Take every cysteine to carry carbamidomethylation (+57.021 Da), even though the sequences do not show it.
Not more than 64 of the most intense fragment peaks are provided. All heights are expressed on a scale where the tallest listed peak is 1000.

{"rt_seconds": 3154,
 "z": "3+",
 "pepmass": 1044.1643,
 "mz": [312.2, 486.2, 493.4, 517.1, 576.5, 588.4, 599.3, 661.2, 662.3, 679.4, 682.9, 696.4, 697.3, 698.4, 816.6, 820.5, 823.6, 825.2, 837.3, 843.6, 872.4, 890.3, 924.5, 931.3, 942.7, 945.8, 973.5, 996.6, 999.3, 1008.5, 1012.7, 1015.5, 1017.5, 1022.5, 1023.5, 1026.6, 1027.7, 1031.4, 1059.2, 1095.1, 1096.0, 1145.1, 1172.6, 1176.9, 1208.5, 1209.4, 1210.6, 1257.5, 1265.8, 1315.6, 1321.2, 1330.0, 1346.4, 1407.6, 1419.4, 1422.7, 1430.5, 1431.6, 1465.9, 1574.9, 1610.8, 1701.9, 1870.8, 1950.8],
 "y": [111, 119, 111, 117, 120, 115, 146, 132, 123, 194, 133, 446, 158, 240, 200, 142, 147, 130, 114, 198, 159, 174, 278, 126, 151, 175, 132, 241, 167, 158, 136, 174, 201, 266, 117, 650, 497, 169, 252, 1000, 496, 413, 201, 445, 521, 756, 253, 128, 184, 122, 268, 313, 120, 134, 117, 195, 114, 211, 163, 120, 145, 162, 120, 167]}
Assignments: 661.2 y_5, 931.3 y_8 +GNV, 1430.5 y_13, 872.4 y_16 2+ +ALQ, 1870.8 y_17 +Q, 1095.1 y_20 2+ +ACS, 1209.4 y_22 2+ +EV, 1265.8 y_23 2+ +L, 1330.0 y_24 2+ +Q, 1422.7 y_26 2+ +GQ, 696.4 b_7-H2O, 825.2 b_8-H2O, 924.5 b_9-H2O, 996.6 b_10-NH3, 1176.9 b_23-H2O 2+, 1419.4 b_27-H2O 2+, 697.3 b_7-H2O isotope
First choice: GETGQQLEVACSQALQAQ[+0.9840]IDAGNVTM[+15.9949]HTR
Confidence: long shot, 35%
Alternative assignments: GETGQQLEVACSQALQ[+0.9840]AQIDAGNVTM[+15.9949]HTR (long shot, 25%); GETGQQLEVACSQALQAQIDAGN[+0.9840]VTM[+15.9949]HTR (long shot, 10%); GETGQQLEVACSQ[+0.9840]ALQAQIDAGNVTM[+15.9949]HTR (long shot, 10%)
The peaks do not settle the modification site.

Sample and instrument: Source organism: Cutibacterium granulosum DSM 20700. Proteins were digested with trypsin. The instrument was Orbitrap Fusion Lumos, and the fragmentation method was CID. MS2 resolution: low (0.5 m/z tolerance).